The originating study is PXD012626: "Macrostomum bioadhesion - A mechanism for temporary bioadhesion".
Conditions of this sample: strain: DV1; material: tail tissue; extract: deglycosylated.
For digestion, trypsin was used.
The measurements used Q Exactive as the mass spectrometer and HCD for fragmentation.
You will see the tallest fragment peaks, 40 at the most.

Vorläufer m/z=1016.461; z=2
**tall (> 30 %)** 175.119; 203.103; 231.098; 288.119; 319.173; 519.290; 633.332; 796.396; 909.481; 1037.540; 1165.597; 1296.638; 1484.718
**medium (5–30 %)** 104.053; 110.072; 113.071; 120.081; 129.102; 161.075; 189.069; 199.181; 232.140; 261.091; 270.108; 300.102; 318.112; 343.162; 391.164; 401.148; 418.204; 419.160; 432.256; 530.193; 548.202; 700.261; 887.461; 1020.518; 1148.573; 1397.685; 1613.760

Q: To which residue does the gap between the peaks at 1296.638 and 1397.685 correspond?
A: A difference of 101.047 is observed; it matches threonine (T), residue mass 101.048.

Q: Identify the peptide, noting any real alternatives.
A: TEGMESTMQQLYNSLSGR
Estimated probability: 99%

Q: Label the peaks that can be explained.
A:
* 288.12 = b3
* 796.40 = y7
* 319.17 = y3
* 633.33 = y6
* 1165.60 = y10
* 1037.54 = y9
* 909.48 = y8
* 1484.72 = y13
* 1296.64 = y11
* 231.10 = b2
* 519.29 = y5
* 175.12 = y1
* 203.10 = a2
* 1397.69 = y12
* 232.14 = y2
* 189.07 = GM internal
* 432.26 = y4
* 1613.76 = y14
* 1148.57 = y10-NH3
* 318.11 = EGM internal
* 530.19 = b5-H2O
* 104.05 = imm. M
* 161.08 = GM-CO internal
* 419.16 = b4
* 548.20 = b5
* 261.09 = ME internal
* 300.10 = EGM-H2O internal
* 270.11 = b3-H2O
* 391.16 = a4
* 1020.52 = y9-NH3
* 401.15 = b4-H2O

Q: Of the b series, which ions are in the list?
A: b2, b3, b4 and b5.

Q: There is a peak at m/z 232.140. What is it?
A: The peak at m/z 232.140 is assigned to y2, which represents the last 2 residues (GR), charge 1+.

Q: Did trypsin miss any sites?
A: No missed sites.

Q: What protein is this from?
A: Vitellogenin domain-containing protein (BOX15_Mlig024341g3, A0A267GF58), residues 769 to 786; it is shared, with other genes numbering 4.